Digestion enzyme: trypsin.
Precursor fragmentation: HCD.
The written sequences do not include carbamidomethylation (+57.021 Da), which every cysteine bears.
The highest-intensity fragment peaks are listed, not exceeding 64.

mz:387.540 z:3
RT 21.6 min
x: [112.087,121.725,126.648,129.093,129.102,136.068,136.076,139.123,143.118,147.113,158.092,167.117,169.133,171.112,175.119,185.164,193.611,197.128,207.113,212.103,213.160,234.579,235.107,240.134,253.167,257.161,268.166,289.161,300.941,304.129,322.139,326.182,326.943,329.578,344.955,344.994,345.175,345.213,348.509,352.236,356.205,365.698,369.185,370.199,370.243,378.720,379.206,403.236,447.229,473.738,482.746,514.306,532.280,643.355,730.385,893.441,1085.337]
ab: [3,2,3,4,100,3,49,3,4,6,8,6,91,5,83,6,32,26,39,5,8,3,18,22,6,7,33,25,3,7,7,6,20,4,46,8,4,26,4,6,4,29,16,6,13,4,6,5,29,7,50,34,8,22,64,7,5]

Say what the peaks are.
y1 +R 175.119, y3 +GG 289.161, y4²⁺ +P 193.611, y5 +K 514.306, y6 +Q[+0.9840] 643.355, y7 +S 730.385, y7²⁺ 365.698, y8 +Y 893.441, y8²⁺ 447.229, y9²⁺ +A 482.746, y10²⁺ +V 532.280, b2 +PV 197.128, b3 +A 268.166, y1-NH3 158.092, y4-NH3 369.185, y9-H2O²⁺ 473.738, a2 169.133, int(VA-CO) 143.118, int(VA) 171.112, int(AY-CO) 207.113, int(PGG) 212.103, int(AY) 235.107, int(AYS-H2O) 304.129, int(AYS) 322.139, int(SQ[+0.9840]K) 345.175, imm R-NH3 112.087, imm Y 136.076

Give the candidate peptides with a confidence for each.
- PVAYSQ[+0.9840]KPGGR | 0.99